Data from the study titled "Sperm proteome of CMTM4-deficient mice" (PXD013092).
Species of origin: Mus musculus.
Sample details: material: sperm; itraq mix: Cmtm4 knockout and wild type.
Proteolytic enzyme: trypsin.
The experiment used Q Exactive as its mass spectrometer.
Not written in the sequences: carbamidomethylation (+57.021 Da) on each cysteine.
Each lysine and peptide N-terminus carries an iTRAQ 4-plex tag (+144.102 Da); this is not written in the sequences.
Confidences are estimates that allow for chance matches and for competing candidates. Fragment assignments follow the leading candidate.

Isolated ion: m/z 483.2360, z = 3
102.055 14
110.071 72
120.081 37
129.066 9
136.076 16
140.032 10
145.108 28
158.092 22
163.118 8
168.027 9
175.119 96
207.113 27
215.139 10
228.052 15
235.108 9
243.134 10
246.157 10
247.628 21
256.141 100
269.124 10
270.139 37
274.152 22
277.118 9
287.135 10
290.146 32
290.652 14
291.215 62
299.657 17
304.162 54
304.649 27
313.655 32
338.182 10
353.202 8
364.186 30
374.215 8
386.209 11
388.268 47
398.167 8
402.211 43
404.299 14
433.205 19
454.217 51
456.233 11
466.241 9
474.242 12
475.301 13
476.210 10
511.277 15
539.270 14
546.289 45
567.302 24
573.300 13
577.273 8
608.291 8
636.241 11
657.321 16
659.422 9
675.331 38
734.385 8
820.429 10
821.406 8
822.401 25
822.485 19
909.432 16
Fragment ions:
175.119: y1
304.162: y2
433.205: y3
546.289: y4
675.331: y5
822.401: y6
909.432: y7
274.152: b1
402.211: b2
539.270: b3
270.139: b3(2+)
313.655: b4(2+)
158.092: y1-17
287.135: y2-17
657.321: y5-18
608.291: b4-18
304.649: b4-18(2+)
246.157: a1
374.215: a2
511.277: a3
207.113: SF-28 internal
215.139: EL-28 internal
235.108: SF internal
243.134: EL internal
277.118: FE internal
102.055: imm(E)
110.071: imm(H)
120.081: imm(F)
145.108: tag ion
Candidates, best first:
1. EQHSFELEER (confidence 99%)
Elemental formula: C59[13C]3H94N17[15N]O22
Theoretical neutral mass: 1446.6861 Da
Matched intensity: 54%
Bonds covered: 9 of 9
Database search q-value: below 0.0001
From protein: Atlastin-3 (Atl3, Q91YH5)
Observed mass: 1446.686 Da
Order not fixed by the main ion series: none